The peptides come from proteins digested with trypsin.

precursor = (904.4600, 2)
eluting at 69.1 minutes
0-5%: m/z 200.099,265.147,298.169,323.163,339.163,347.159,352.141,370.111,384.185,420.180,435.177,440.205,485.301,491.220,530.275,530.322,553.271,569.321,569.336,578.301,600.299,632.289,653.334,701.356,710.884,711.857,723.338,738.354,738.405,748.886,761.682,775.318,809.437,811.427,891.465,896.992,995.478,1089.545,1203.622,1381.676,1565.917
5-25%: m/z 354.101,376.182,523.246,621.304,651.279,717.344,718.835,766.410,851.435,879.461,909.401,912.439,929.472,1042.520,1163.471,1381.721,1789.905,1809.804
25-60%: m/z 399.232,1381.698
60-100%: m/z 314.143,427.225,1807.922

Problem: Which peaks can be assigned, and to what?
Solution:
y3: 376.18
y4: 523.25
y8: 879.46
y9: 1042.52
y10(2+): 578.30
y12: 1381.70
b2: 200.10
b3: 314.14
b4: 427.23
b6: 653.33
b7: 766.41
b8: 929.47
b8-NH3: 912.44
a4: 399.23
precursor: 1807.92

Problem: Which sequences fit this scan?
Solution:
1) AQNIPELYGSLVFNDK	99%

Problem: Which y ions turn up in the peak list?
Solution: y3, y4, y8, y9, y10 and y12.